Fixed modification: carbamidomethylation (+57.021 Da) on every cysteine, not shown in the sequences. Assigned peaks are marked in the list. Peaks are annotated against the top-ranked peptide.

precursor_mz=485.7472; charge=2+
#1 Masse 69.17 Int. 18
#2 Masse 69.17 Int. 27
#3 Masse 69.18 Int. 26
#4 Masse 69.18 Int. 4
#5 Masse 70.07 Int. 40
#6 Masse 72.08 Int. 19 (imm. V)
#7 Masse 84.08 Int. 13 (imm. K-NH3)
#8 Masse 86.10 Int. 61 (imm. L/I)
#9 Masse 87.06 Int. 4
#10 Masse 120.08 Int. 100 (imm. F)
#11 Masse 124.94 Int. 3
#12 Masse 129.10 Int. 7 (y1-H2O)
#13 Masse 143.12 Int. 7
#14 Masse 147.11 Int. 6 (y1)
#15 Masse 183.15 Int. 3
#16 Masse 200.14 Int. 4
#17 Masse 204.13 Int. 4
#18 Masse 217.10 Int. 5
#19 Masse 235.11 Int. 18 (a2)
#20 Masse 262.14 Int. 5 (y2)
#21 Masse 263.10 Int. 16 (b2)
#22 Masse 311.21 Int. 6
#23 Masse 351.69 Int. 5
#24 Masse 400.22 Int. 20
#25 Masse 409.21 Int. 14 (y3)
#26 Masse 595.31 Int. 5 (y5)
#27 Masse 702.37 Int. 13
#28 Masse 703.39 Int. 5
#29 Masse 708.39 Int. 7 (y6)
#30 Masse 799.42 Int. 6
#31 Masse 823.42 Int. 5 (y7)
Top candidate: FDLSVFDK
Probability correct: 99%
Precursor error: -0.9 ppm
Explained intensity: 58%
Backbone bonds with an ion: 6 of 7
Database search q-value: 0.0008
From protein: Sodium/potassium-transporting ATPase subunit beta-1 (nkb-1, Q93235)
Taxon: Caenorhabditis elegans
Residues the ladder does not order: S4-V5

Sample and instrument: The sample analysed here came from Caenorhabditis elegans. Sample details: material: whole animals, neuronal proteins labelled by TurboID; genotype: pkc-1(nj3) loss of function; pan-neuronal TurboID; time: young adult; extract: streptavidin-enriched proteins, total peptides. Proteins were subjected to digestion with trypsin. MS/MS on Q Exactive HF, fragmentation by HCD.